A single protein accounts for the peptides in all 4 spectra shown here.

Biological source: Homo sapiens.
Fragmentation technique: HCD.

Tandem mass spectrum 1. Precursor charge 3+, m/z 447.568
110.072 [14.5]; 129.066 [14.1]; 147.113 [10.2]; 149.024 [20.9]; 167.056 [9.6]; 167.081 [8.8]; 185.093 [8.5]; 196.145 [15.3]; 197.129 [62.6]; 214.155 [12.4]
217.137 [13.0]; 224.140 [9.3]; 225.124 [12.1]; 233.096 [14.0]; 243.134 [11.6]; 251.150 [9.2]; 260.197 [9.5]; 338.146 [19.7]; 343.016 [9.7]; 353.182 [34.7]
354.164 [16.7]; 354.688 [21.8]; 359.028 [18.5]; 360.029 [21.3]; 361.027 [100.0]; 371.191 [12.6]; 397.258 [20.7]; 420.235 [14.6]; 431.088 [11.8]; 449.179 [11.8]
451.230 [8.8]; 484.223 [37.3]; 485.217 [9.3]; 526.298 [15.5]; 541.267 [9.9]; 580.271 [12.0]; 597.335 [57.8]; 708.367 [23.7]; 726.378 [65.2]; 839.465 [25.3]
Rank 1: QIEMLEAEHLK - 0.99
Ion assignments:
* 110.07 = imm H
* 147.11 = y_1
* 214.16 = a_2
* 224.14 = b_2-H2O
* 225.12 = b_2-NH3
* 243.13 = internal IE
* 251.15 = internal HL
* 260.20 = y_2
* 338.15 = internal AEH
* 353.18 = b_3-H2O
* 354.16 = b_3-NH3
* 354.69 = y_6-H2O^2
* 371.19 = b_3
* 397.26 = y_3
* 420.24 = y_7^2
* 451.23 = internal AEHL
* 484.22 = b_4-H2O
* 526.30 = y_4
* 541.27 = y_9-H2O^2
* 597.34 = y_5
* 708.37 = y_6-H2O
* 726.38 = y_6
* 839.47 = y_7

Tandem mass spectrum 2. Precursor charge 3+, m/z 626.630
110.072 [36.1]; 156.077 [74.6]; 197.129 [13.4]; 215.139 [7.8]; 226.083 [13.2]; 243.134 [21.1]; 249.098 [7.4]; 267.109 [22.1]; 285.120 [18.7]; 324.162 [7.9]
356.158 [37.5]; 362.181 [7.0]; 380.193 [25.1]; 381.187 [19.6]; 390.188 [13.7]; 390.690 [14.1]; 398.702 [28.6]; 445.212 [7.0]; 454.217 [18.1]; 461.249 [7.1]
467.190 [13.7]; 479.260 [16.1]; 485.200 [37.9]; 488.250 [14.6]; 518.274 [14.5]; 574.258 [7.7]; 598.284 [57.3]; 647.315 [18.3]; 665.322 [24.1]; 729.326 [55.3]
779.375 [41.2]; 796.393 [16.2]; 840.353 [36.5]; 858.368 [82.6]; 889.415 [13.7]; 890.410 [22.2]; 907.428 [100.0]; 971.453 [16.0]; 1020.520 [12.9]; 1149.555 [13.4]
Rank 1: ELHVGENQIEMLEAEH - 0.99
Ion assignments:
* 110.07 = imm H
* 156.08 = y_1
* 215.14 = a_2
* 243.13 = b_2
* 267.11 = y_2-H2O
* 285.12 = y_2
* 324.16 = b_6-H2O^2
* 356.16 = y_3
* 362.18 = b_3-H2O
* 380.19 = b_3
* 381.19 = b_7-H2O^2
* 390.19 = b_7^2
* 445.21 = b_8-H2O^2
* 454.22 = b_8^2
* 461.25 = b_4-H2O
* 467.19 = y_4-H2O
* 479.26 = b_4
* 485.20 = y_4
* 518.27 = b_5-H2O
* 598.28 = y_5
* 647.32 = b_6-H2O
* 665.32 = b_6
* 729.33 = y_6
* 779.38 = b_7
* 840.35 = y_7-H2O
* 858.37 = y_7
* 889.42 = b_8-H2O
* 890.41 = b_8-NH3
* 907.43 = b_8
* 971.45 = y_8
* 1020.52 = b_9
* 1149.56 = b_10

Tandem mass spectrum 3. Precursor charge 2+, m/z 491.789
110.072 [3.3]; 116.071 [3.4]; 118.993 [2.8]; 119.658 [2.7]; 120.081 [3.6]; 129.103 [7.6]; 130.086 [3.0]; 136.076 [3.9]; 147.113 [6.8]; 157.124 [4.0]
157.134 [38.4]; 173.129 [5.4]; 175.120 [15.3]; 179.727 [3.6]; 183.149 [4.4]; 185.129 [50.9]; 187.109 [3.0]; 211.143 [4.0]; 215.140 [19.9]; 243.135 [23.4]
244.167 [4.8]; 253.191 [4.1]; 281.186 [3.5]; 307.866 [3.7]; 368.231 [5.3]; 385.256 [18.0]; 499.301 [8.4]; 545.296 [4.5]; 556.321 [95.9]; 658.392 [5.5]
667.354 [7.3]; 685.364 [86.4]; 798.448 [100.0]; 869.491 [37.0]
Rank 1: LALEGNPLR - 0.99
Ion assignments:
* 157.13 = a_2
* 175.12 = y_1
* 183.15 = internal PL-CO
* 185.13 = b_2
* 211.14 = internal PL
* 215.14 = internal LE-CO
* 243.14 = internal LE
* 368.23 = y_3-NH3
* 385.26 = y_3
* 499.30 = y_4
* 556.32 = y_5
* 667.35 = y_6-H2O
* 685.36 = y_6
* 798.45 = y_7
* 869.49 = y_8

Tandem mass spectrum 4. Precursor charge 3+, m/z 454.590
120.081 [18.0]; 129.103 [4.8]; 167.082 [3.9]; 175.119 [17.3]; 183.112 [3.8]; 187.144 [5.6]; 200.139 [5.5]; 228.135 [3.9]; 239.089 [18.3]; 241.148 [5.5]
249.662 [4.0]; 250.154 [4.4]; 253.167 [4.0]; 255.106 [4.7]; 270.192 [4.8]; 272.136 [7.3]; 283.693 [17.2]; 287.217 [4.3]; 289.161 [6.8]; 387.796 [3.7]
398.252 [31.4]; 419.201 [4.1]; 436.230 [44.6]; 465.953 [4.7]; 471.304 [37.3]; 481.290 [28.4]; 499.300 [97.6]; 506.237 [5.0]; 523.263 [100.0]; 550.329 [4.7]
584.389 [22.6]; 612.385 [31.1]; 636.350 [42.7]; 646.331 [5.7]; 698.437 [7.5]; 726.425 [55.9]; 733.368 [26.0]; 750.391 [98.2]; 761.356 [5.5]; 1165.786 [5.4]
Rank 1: RLQTINLSFNR - 0.90
Ion assignments:
* 120.08 = imm F
* 175.12 = y_1
* 200.14 = internal IN-CO
* 228.14 = internal IN
* 241.15 = b_4-H2O^2
* 250.15 = b_4^2
* 253.17 = b_2-NH3
* 270.19 = b_2
* 272.14 = y_2-NH3
* 289.16 = y_2
* 398.25 = b_3
* 419.20 = y_3-NH3
* 436.23 = y_3
* 471.30 = a_4
* 481.29 = b_4-H2O
* 499.30 = b_4
* 506.24 = y_4-NH3
* 523.26 = y_4
* 584.39 = a_5
* 612.39 = b_5
* 636.35 = y_5
* 698.44 = a_6
* 726.43 = b_6
* 733.37 = y_6-NH3
* 750.39 = y_6

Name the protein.
Leucine-rich repeat-containing protein 40 (LRRC40, Q9H9A6).

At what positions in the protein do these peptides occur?
ELHVGENQIEMLEAEH (269-284), QIEMLEAEHLK (276-286), LALEGNPLR (339-347), RLQTINLSFNR (496-506).

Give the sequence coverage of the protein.
38 of 602 residues (6%).